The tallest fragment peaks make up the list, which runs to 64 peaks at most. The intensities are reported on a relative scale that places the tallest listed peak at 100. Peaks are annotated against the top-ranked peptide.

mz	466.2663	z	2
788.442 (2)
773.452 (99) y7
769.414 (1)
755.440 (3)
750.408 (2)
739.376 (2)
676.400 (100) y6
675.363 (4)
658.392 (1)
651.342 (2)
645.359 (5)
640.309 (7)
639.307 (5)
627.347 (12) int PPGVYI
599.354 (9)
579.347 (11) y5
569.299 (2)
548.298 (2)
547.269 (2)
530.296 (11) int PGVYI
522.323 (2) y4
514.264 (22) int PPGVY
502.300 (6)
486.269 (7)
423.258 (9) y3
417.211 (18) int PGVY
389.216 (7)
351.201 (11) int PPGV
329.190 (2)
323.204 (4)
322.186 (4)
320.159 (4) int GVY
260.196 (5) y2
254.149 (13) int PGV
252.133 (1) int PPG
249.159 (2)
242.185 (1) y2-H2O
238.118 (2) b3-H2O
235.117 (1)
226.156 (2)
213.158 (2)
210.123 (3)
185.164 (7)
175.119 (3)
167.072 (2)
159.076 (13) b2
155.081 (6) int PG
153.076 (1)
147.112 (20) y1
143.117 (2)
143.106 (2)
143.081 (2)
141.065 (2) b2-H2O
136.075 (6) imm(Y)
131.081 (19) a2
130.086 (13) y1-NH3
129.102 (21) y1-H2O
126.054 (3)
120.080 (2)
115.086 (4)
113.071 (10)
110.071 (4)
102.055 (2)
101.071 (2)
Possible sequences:
1) GTPPGVYIK [99%]
Modified residues: none
Formula: C44H70N10O12
Precursor error: +0.6 ppm
Backbone bonds with an ion: 7 of 8
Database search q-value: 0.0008
Protein match: Granzyme H (GZMH, P20718)
Protein positions: 223-231
Precursor neutral mass: 930.518 Da
Order not shown by the fragments: G1-T2

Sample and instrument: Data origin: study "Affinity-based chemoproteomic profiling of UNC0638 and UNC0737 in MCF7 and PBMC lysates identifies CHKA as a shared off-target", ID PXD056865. Organism(s): Homo sapiens. Sample details: strain: peripheral blood mononuclear cells; material: whole cell lysate; extract: affinity pull-down on immobilised UNC0965 (biotinylated UNC0638). Proteolysis: trypsin. These spectra were measured on Q Exactive. Fragments with a clear isotope pattern were recalculated as singly charged ions.